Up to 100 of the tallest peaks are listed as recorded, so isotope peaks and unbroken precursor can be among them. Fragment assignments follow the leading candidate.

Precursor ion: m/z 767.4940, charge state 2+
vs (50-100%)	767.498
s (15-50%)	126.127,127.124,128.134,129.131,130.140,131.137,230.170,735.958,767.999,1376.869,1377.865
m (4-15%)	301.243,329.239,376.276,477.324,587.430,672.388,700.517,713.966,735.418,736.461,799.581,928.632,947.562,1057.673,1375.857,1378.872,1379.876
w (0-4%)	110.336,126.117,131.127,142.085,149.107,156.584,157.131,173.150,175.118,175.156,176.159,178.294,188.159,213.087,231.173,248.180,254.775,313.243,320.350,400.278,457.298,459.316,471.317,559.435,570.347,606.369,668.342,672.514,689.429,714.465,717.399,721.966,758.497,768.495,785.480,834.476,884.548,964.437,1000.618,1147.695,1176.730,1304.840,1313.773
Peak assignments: 376.276 -> y1 | 477.324 -> y2 | 606.369 -> y3 | 735.418 -> y4 | 834.476 -> y5 | 947.562 -> y6 | 587.430 -> b1 | 700.517 -> b2 | 799.581 -> b3 | 928.632 -> b4 | 1057.673 -> b5 | 459.316 -> y2-H2O | 717.399 -> y4-H2O | 559.435 -> a1 | 672.514 -> a2 | 758.497 -> precursor-H2O²⁺ | 767.498 -> precursor²⁺ | 230.170 -> tag ion | 126.117 -> reporter ion | 126.127 -> reporter ion | 127.124 -> reporter ion | 128.134 -> reporter ion | 129.131 -> reporter ion | 130.140 -> reporter ion | 131.137 -> reporter ion | 231.173 -> tag ion M+1 | 767.999 -> precursor²⁺ M+1 | 768.495 -> precursor²⁺ M+2
Suggested sequence: (tmt)-K(tmt)LVEETK(tmt)
Conf.: 0.99
Theoretical neutral mass: 1532.9746 Da
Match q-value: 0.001
Measured neutral mass: 1532.973 Da
Residues whose order the peaks leave open: none

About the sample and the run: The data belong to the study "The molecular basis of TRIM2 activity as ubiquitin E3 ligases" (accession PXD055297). The study's record names Homo sapiens and Mus musculus. Cleaved with trypsin. Fragmentation type: HCD.